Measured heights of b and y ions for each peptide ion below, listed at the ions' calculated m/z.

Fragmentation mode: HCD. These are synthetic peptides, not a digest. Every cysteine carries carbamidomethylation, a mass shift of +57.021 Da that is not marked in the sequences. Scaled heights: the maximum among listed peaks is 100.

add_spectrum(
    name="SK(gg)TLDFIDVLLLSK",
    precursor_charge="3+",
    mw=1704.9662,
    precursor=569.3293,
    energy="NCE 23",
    peak_mz=[787.492,806.404,573.397,672.465,460.313,1034.515,517.761,659.336,403.706,460.248,900.576,347.229,919.488,234.145,567.295,450.792,623.838,330.177,680.380,1133.584,1246.668,394.250,524.326],
    intensity=[100,80,31,21,18,15,13,13,10,10,10,9,9,8,8,7,7,5,5,5,5,4,4],
    annotation=["y7","b6","y5","y6","y4","b8","b8(2+)","b5","b6(2+)","b7(2+)","y8","y3","b7","y2","b9(2+)","y8(2+)","b10(2+)","b2","b11(2+)","b9","b10","y7(2+)","y9(2+)"]
)

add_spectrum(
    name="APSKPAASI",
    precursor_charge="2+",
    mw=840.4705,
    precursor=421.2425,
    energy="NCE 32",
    peak_mz=[385.724,673.388,458.261,219.134,132.102,169.097,552.314,623.351,710.383,770.441,586.356,384.224,276.661,256.129,481.277,290.171,241.142,312.179],
    intensity=[100,68,65,61,57,33,26,23,22,19,14,11,7,5,5,4,3,2],
    annotation=["y8(2+)","y7","y5","y2","y1","b2","b6","b7","b8","y8","y6","b4","b6(2+)","b3","b5","y3","b5(2+)","b7(2+)"]
)

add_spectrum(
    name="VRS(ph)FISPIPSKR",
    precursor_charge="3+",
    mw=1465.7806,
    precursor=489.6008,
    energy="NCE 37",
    peak_mz=[487.299,175.119,697.436,244.153,390.246,434.210,770.360,600.383,683.328,784.468,256.177,303.214,423.175],
    intensity=[100,20,15,9,9,8,6,5,5,5,3,3,3],
    annotation=["y4","y1","y6","y4(2+)","y3","b7(2+)","b6","y5","b5","y7","b2","y2","b3"]
)

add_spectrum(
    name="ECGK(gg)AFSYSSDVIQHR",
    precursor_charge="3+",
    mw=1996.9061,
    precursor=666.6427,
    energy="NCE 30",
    peak_mz=[941.480,553.320,854.448,440.236,767.416,652.389,705.344,312.178,596.291,854.924,471.244,175.119,669.826,1104.543,1191.575,552.775,290.081,427.728,826.413,326.698,384.212,277.164,894.377,589.240,807.345],
    intensity=[100,89,88,66,54,49,46,33,32,31,27,26,26,26,23,19,15,15,13,12,8,7,7,6,6],
    annotation=["y8","y4","y7","y3","y6","y5","y12(2+)","y2","y10(2+)","y14(2+)","y8(2+)","y1","y11(2+)","y9","y10","y9(2+)","b2","y7(2+)","y13(2+)","y5(2+)","y6(2+)","y4(2+)","b7","b4","b6"]
)

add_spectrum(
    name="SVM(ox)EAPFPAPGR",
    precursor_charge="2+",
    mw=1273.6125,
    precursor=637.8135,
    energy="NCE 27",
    peak_mz=[741.404,497.283,534.223,812.441,329.193,463.186,941.484,334.143,544.763,1088.519,187.108,644.352,400.230,778.344,946.434,371.206,631.276],
    intensity=[100,17,12,12,11,11,10,8,7,4,3,3,2,2,2,1,1],
    annotation=["y7","y5","b5","y8","y3","b4","y9","b3","y10(2+)","y10","b2","y6","y4","b7","b9","y7(2+)","b6"]
)

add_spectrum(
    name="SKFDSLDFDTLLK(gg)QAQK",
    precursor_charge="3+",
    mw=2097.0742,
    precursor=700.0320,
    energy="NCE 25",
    peak_mz=[829.489,716.405,941.981,216.134,474.267,147.113,1156.516,868.447,415.248,1269.600,578.761,793.373,346.208,1055.468,976.492,812.914,471.790,678.346,275.171,522.314,691.846,653.362,810.933,1043.621,478.230,1382.684,528.238,635.304,912.462,358.706,363.203,565.262,876.944,940.441,710.875,767.417],
    intensity=[100,93,90,49,40,37,32,29,28,27,26,24,23,21,20,18,17,17,16,15,14,13,12,12,11,11,10,10,9,8,8,8,7,7,6,6],
    annotation=["y6","y5","y15(2+)","b2","y4","y1","b10","y14(2+)","y6(2+)","b11","b10(2+)","b7","y3","b9","b16(2+)","b13(2+)","y7(2+)","b6","y2","y8(2+)","b12(2+)","y10(2+)","y13(2+)","y8","b4","b12","b9(2+)","b11(2+)","b15(2+)","y5(2+)","b3","b5","b14(2+)","b8","y11(2+)","y12(2+)"]
)

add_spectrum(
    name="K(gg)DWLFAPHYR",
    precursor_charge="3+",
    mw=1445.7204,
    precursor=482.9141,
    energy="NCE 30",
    peak_mz=[572.294,286.651,790.399,643.331,657.336,475.241,322.169,338.182,544.251,804.404,903.484,238.124,545.285,358.172,395.703,175.119,452.245,602.799,875.441,1089.563,1204.590],
    intensity=[100,56,45,34,22,20,11,11,11,11,10,9,9,8,7,6,6,6,4,2,2],
    annotation=["y4","y4(2+)","y6","y5","b4","y3","y5(2+)","y2","b3","b5","y7","y3(2+)","y8(2+)","b2","y6(2+)","y1","y7(2+)","y9(2+)","b6","y8","y9"]
)

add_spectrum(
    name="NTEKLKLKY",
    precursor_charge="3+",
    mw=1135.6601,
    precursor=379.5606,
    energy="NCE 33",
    peak_mz=[182.081,310.176,551.355,511.816,423.260,664.439,396.771,461.292,792.534,216.098,276.181,332.723,478.300,345.140,212.134],
    intensity=[100,87,59,52,51,51,31,30,30,11,8,8,7,6,4],
    annotation=["y1","y2","y4","y8(2+)","y3","y5","y6(2+)","y7(2+)","y6","b2","y4(2+)","y5(2+)","b8(2+)","b3","y3(2+)"]
)